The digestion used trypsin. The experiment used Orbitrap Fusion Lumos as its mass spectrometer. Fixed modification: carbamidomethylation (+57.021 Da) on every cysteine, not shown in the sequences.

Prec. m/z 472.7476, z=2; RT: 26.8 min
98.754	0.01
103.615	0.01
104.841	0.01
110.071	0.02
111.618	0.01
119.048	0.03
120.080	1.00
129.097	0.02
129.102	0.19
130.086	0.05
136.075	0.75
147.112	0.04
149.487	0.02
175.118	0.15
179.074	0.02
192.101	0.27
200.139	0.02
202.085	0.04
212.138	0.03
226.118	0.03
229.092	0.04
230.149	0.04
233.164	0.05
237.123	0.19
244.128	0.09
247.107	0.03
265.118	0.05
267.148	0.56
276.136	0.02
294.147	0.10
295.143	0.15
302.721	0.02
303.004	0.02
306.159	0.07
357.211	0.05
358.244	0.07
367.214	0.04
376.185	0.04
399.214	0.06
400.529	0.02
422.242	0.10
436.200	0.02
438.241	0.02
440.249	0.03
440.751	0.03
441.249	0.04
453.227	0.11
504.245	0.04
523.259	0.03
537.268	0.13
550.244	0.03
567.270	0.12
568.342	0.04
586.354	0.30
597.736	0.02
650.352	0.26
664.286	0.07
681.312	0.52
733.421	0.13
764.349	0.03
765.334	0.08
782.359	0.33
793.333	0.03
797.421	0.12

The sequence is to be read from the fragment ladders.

Precursor neutral mass is 943.481 Da (m/z 472.7476, charge state 2+).

In the y series, reading runs from the C-terminus and begins at water plus a proton (19.018):
y1 147.112: +128.094 = K
y2 294.147: +147.035 = M(+15.99)
y3 422.242: +128.095 = K
y4 537.268: +115.026 = D
y5 650.352: +113.084 = L/I
y6 797.421: +147.069 = F
From the end of the y ladder to the whole peptide (MH+): 147.07 = F

b ladder from the N-terminus, baseline proton = 1.007:
b2 295.143: +294.136 = perhaps F + F
b4 523.259: +228.116 = a gap that fits D + L/I, or E + V (order open)
From the final b ion to the whole peptide (MH+ minus water): 403.22 = a gap, not read here

The peptide FFLDKM[+15.9949]K is the match, with a theoretical mass of 943.484 Da. The masses do not tell L from I, so that choice is not read from the ladders.

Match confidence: secure
Interpreted peaks: Imm-F at 120.080, y(1)-H2O at 129.102, y(1)-NH3 at 130.086, y(1) at 147.112, y(2)-CH4SO at 230.149, a(2) at 267.148, y(2)-H2O at 276.136, y(2) at 294.147, b(2) at 295.143, int LDK at 357.211, y(3)-CH4SO at 358.244, y(6)-CH4SO++ at 367.214, int FLD at 376.185, y(6)++ at 399.214, y(3) at 422.242, precursor-CH4SO++ at 440.751, precursor-CH4SO++ M+1 at 441.249, int LDKM[+15.9949] at 504.245, b(4) at 523.259, y(4) at 537.268, y(5)-CH4SO at 586.354, y(5) at 650.352, y(6)-CH4SO at 733.421, y(6) at 797.421
Further peaks fit a co-eluting peptide: YTNNFMR/2 at m/z 473.21, with y(1) at 175.118, b(2) at 265.118, y(2) at 306.159, y(3) at 453.227, y(4) at 567.270, y(5) at 681.312, y(6) at 782.359